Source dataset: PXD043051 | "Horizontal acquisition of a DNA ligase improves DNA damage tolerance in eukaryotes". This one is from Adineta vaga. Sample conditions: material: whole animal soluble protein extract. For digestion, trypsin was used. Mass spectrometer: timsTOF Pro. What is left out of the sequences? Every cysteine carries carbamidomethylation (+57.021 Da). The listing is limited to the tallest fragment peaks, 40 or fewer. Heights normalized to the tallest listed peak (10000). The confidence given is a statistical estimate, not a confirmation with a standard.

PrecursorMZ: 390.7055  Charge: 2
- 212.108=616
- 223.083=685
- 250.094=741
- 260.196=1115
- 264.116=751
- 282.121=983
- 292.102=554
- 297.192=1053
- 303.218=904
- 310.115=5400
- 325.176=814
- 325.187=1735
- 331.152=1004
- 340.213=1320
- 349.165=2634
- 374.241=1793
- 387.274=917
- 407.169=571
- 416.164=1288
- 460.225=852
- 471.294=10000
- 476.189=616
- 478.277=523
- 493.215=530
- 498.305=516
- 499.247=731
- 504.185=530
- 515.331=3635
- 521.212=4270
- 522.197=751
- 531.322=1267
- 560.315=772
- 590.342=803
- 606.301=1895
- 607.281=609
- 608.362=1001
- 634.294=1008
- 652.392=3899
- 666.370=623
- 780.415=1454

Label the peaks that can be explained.
y2 +IK: 260.196
y3 +N: 374.241
y4 +P: 471.294
b3 +DGH: 310.115
b4 +P: 407.169
b5 +N: 521.212
b6 +I: 634.294
b3-18: 292.102
b5-17: 504.185
a3: 282.121
a5: 493.215
a6: 606.301
PNI internal: 325.187
HPN internal: 349.165

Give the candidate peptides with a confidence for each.
DGHPNIK - confident

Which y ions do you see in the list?
y2, y3 and y4.

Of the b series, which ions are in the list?
b3, b4, b5 and b6.

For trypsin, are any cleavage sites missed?
No missed cleavages.